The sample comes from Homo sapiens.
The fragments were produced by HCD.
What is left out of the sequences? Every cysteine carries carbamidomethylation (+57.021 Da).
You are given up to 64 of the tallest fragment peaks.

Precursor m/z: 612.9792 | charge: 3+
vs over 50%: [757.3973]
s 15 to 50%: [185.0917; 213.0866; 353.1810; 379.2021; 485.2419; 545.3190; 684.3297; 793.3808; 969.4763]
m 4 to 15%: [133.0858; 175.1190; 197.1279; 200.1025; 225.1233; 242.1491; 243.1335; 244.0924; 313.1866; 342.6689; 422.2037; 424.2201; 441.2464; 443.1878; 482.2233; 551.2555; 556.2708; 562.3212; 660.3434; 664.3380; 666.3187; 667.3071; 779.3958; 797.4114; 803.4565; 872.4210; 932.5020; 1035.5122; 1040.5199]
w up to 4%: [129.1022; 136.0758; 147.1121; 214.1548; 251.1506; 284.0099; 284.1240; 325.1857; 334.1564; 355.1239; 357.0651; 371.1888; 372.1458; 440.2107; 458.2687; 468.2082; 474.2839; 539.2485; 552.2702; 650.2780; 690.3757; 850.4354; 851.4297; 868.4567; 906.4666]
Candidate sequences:
1. QIAQQDLAPDPDAWLR - 99%
Molecular formula: C81H125N23O26
Calculated mass: 1835.9166 Da
Precursor mass error: -0.5 ppm
Share of listed intensity explained: 70%
Bonds covered: 12 of 15
Protein match: Fanconi anemia group E protein (FANCE, Q9HB96)
Residues: 119-134
Precursor neutral mass: 1835.916 Da
Order not shown by the fragments: Q1-I2, Q5-D6, W14-L15
Peaks accounted for: y1 = 175.1190, int PD-CO = 185.0917, int AQ = 200.1025, int PD = 213.0866, a2 = 214.1548, b2-NH3 = 225.1233, b2 = 242.1491, int QD = 244.0924, int APD = 284.1240, b3 = 313.1866, y6^2+ = 379.2021, b4-NH3 = 424.2201, b4 = 441.2464, int AQQD = 443.1878, y3 = 474.2839, y8^2+ = 485.2419, y4 = 545.3190, b5-NH3 = 552.2702, y5 = 660.3434, b6-H2O = 666.3187, b6-NH3 = 667.3071, b6 = 684.3297, y6 = 757.3973, b7-H2O = 779.3958, b7 = 797.4114, b8-H2O = 850.4354, b8-NH3 = 851.4297, b8 = 868.4567, y7 = 872.4210, y8 = 969.4763, y9 = 1040.5199